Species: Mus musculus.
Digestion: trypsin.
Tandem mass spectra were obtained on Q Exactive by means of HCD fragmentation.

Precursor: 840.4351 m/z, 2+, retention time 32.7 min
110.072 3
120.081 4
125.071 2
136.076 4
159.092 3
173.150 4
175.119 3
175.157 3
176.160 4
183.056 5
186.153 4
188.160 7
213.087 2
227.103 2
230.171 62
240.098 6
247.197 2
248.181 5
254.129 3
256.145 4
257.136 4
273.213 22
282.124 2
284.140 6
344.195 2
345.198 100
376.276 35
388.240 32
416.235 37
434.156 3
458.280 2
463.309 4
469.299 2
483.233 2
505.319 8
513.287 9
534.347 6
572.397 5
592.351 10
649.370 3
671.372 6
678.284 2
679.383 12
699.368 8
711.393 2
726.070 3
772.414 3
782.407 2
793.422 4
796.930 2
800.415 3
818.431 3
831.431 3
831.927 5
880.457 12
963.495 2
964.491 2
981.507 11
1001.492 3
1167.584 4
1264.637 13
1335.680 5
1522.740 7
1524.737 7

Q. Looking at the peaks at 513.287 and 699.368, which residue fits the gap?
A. The gap equals 186.081 and corresponds to tryptophan (W), which has a residue mass of 186.079.

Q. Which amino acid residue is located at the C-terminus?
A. Lysine, i.e. K.

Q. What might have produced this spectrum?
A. (+229.16)-DAPWTSNSSEK(+229.16) [99%]

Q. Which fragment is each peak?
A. 345.198 is b1, 230.171 is intact tag, 416.235 is b2, 376.276 is y1, 388.240 is a2, 1264.637 is y9, 880.457 is y6, 679.383 is y4, 981.507 is y7, 592.351 is y3, 513.287 is b3, 505.319 is y2, 699.368 is b4, 671.372 is a4, 284.140 is internal PW, 1335.680 is y10, 831.927 is precursor-NH3^2+, 256.145 is internal PW-CO, 793.422 is y5, 1167.584 is y8, 1001.492 is b7, 831.431 is precursor-H2O^2+, 159.092 is imm W, 800.415 is b5, 782.407 is b5-H2O, 964.491 is y7-H2O 13C, 963.495 is y7-H2O

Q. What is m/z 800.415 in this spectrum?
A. m/z 800.415 represents b5, namely the first 5 residues (DAPWT), charge 1+.

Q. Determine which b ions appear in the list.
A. b1, b2, b3, b4, b5 and b7.

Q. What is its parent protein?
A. Vigilin (Hdlbp, Q8VDJ3), residues 1230 to 1240.